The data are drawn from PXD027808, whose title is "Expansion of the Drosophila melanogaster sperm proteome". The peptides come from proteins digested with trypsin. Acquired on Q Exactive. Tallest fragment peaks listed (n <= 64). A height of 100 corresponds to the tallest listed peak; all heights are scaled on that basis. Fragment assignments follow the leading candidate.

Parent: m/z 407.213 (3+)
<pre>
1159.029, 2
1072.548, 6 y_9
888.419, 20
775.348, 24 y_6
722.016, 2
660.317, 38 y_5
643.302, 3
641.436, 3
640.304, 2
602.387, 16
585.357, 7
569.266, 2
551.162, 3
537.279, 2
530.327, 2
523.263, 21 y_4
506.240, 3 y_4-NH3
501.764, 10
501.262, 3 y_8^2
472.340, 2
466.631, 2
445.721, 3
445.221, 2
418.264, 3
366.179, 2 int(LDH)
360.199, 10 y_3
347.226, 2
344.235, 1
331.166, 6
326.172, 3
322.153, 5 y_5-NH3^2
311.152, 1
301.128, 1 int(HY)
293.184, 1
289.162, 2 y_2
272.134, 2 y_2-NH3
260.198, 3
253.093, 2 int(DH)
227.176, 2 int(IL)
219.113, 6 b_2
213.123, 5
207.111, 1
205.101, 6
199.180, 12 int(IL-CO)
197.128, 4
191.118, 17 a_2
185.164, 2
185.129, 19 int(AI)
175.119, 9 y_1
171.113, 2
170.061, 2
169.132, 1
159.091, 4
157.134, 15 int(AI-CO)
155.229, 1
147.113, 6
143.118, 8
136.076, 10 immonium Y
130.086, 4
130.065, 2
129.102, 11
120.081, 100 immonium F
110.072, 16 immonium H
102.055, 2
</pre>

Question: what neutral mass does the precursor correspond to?
M = (m/z − 1.00728) × 3 = 1218.617 Da.

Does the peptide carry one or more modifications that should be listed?
No, there is none to report.

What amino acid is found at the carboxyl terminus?
Arginine, R.

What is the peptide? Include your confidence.
FAILDHYANR [secure]

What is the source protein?
RH40246p (Dmel\CG5612, Q8SXF2), residues 260 to 269.

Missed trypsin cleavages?
It has none.

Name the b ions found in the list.
b2.

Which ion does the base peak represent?
Identity of m/z 120.081: immonium F - the immonium ion of phenylalanine.